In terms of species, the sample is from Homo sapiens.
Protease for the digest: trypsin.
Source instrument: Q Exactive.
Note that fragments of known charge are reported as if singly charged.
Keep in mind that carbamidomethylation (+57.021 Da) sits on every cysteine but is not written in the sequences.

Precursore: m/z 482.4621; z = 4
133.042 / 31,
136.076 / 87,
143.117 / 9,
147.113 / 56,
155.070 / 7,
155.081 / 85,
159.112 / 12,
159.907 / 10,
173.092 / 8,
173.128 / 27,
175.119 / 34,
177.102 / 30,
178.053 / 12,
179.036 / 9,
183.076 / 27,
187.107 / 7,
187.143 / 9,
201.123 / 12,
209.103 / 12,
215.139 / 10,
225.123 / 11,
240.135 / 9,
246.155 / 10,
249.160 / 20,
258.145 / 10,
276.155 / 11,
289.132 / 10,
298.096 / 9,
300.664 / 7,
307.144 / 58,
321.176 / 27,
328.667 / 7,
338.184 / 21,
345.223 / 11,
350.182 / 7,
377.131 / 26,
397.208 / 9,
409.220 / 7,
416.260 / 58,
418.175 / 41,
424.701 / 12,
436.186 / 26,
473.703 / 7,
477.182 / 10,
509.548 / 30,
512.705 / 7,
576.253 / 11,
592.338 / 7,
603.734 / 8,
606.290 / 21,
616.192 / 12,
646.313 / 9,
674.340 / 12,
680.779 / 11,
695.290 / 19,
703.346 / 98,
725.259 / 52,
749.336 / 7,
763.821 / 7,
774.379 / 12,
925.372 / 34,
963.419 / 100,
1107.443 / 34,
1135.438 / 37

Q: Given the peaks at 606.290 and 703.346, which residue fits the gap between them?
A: The residue mass of proline (P) is 97.053, which matches the gap of 97.056.

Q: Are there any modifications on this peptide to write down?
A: No, none to report.

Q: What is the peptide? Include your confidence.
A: EASIHASCCHAPGLECK (very high, 99%)

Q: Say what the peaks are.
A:
703.346: y6
307.144: y2
147.113: y1
418.175: y3-H2O
1135.438: b10-H2O
133.042: imm(C(cam))
509.548: y13^3
183.076: b2-H2O
436.186: y3
606.290: y5
338.184: internal SIH
695.290: y12^2
774.379: y7
680.779: b13-H2O^2
576.253: y15^3
289.132: y2-H2O
397.208: internal PGLE
173.092: a2
763.821: y13^2
409.220: internal ASIH

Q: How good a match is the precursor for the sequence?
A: From the calculated m/z, 482.4618, an error of +0.5 ppm follows.

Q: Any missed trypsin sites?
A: The peptide contains none.